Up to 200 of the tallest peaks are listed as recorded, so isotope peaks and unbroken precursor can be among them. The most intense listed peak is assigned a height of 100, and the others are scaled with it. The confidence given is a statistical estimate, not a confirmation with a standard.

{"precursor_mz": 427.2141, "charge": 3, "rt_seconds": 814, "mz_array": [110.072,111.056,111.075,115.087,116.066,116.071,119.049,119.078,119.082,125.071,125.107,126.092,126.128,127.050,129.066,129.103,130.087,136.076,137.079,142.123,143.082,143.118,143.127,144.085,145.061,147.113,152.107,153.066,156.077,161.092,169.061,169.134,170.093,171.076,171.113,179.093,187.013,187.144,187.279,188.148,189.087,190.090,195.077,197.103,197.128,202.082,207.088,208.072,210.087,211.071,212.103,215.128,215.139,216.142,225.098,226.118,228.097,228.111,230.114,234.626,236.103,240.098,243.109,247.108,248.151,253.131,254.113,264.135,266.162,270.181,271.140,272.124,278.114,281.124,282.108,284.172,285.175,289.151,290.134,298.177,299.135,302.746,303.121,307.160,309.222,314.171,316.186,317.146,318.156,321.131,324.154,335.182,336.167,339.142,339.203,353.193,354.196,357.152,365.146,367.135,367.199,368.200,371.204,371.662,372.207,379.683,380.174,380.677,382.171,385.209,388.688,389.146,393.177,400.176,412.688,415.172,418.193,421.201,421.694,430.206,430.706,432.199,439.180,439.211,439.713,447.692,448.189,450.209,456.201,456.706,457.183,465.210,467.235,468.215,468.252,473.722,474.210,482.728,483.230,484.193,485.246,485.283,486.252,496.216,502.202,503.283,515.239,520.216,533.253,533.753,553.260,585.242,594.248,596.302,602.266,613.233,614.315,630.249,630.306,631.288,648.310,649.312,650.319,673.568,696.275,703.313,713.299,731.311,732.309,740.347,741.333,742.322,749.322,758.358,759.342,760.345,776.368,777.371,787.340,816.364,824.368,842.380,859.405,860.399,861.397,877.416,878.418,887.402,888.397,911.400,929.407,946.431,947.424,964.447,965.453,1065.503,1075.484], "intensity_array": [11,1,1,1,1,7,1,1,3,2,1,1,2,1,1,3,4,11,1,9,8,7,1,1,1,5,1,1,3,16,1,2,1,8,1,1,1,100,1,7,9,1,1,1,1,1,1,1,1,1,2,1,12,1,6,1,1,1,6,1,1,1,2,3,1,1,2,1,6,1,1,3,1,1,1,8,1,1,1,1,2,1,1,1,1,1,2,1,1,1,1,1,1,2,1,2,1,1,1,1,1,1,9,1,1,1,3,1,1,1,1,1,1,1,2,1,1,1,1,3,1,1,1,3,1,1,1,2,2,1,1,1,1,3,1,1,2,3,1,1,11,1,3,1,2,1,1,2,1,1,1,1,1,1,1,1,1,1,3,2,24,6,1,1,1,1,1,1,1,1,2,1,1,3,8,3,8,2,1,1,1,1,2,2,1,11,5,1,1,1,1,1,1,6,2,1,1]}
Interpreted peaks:
y1	147.113
y2	284.172
y3	371.204
y4	485.246
y5	648.310
y6	776.368
y6++	388.688
y7	877.416
y7++	439.211
y8	964.447
y8++	482.728
y9	1065.503
y9++	533.253
b2	215.139
b3	316.186
y1-H2O	129.103
y1-NH3	130.087
y2-H2O	266.162
y3-H2O	353.193
y4-H2O	467.235
y4-NH3	468.215
y5-NH3	631.288
y6-H2O	758.358
y6-NH3	759.342
y6-H2O++	379.683
y6-NH3++	380.174
y7-H2O	859.405
y7-H2O++	430.206
y8-H2O	946.431
y8-NH3	947.424
y8-H2O++	473.722
y8-NH3++	474.210
b2-H2O	197.128
b3-H2O	298.177
b4-H2O	385.209
b6-H2O	614.315
a2	187.144
int(TS-CO)	161.092
int(TS-H2O)	171.076
int(TS)	189.087
int(SH-CO)	197.103
int(NS)	202.082
int(SH-H2O)	207.088
int(TQ-H2O)	212.103
int(SH)	225.098
int(TQ)	230.114
int(TST-H2O)	272.124
int(YN)	278.114
int(TST)	290.134
int(STQ-H2O)	299.135
int(STQ)	317.146
int(NSH-H2O)	321.131
int(NSH)	339.142
int(YNS)	365.146
int(TQY)	393.177
int(TSTQ)	418.193
int(YNSH)	502.202
immonium H	110.072
immonium Y	136.076
immonium H M+1	111.075
immonium Y M+1	137.079
a2 M+1	188.148
int(TS) M+1	190.090
b2 M+1	216.142
y2 M+1	285.175
y3-H2O M+1	354.196
y3 M+1	372.207
y6-NH3++ M+1	380.677
y7-H2O++ M+1	430.706
y7++ M+1	439.713
y8++ M+1	483.230
y4 M+1	486.252
y9++ M+1	533.753
y5 M+1	649.312
y5 M+2	650.319
y6-NH3 M+1	760.345
y6 M+1	777.371
y7 M+1	878.418
y8 M+1	965.453
Call: TLTSTQYNSHK
Estimated confidence: almost certain, 99%
Elemental formula: C54H86N16O20
Theoretical neutral mass: 1278.6204 Da
Bonds covered: 9 of 10
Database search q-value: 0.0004

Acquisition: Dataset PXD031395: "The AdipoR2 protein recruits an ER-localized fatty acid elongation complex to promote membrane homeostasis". Species in the dataset: Caenorhabditis elegans and Homo sapiens. Experimental condition: strain: HEK293; material: cells; genotype: HA::AdipoR2 stable expression; extract: anti-HA immunoprecipitate; method: Q Exactive HF, HCD. The peptides come from proteins digested with trypsin. The method of fragmentation was HCD.